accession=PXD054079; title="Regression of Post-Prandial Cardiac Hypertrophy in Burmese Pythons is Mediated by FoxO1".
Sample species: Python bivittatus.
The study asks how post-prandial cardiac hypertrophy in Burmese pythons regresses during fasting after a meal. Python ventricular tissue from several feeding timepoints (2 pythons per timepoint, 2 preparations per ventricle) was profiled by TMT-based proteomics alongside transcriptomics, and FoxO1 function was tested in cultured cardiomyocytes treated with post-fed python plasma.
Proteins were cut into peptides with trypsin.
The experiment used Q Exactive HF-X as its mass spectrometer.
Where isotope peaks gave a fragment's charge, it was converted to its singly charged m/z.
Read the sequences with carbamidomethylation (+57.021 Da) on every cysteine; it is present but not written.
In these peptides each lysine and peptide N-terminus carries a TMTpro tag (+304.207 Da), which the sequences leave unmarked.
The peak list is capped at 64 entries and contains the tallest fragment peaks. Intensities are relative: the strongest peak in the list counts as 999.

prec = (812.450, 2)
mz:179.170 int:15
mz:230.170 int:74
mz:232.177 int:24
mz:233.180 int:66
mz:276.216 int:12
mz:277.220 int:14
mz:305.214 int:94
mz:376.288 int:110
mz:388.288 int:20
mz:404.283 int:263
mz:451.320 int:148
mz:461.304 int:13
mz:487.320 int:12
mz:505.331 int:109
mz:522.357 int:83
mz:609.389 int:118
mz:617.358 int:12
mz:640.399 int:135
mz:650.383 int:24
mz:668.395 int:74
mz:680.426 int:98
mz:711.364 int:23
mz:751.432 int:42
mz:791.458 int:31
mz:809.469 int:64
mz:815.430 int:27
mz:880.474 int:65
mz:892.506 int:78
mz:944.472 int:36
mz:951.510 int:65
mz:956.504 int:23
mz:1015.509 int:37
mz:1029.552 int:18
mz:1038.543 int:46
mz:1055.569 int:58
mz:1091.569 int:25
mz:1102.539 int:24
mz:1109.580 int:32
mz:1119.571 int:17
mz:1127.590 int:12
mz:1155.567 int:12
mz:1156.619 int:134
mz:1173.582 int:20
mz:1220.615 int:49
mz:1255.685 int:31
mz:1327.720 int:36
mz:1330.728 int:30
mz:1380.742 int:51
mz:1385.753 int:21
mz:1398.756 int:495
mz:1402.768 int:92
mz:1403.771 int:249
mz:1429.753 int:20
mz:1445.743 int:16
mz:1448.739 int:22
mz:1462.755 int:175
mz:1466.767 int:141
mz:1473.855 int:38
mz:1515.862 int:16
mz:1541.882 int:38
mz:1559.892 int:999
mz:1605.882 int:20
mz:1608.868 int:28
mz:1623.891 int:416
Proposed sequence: VTYM[Oxidation]EASAK
Confidence: 0.99
Modifications: oxidation on M4
Elemental formula: C59[13C]14H120N12[15N]4O22S
Explained intensity: 47%
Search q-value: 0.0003
Taxon: Python bivittatus
Neutral mass: 1622.885 Da
Interpreted peaks: 451.320 [y1]; 522.357 [y2]; 609.389 [y3]; 680.426 [y4]; 809.469 [y5]; 956.504 [y6]; 1119.571 [y7]; 1220.615 [y8]; 404.283 [b1]; 505.331 [b2]; 668.395 [b3]; 815.430 [b4]; 944.472 [b5]; 1015.509 [b6]; 1102.539 [b7]; 1173.582 [b8]; 791.458 [y5-H2O]; 892.506 [y6-CH4SO]; 1055.569 [y7-CH4SO]; 1156.619 [y8-CH4SO]; 487.320 [b2-H2O]; 650.383 [b3-H2O]; 751.432 [b4-CH4SO]; 880.474 [b5-CH4SO]; 951.510 [b6-CH4SO]; 1038.543 [b7-CH4SO]; 1109.580 [b8-CH4SO]; 1155.567 [b8-H2O]; 376.288 [a1]; 640.399 [a3]; 1623.891 [precursor]; 305.214 [whole tag]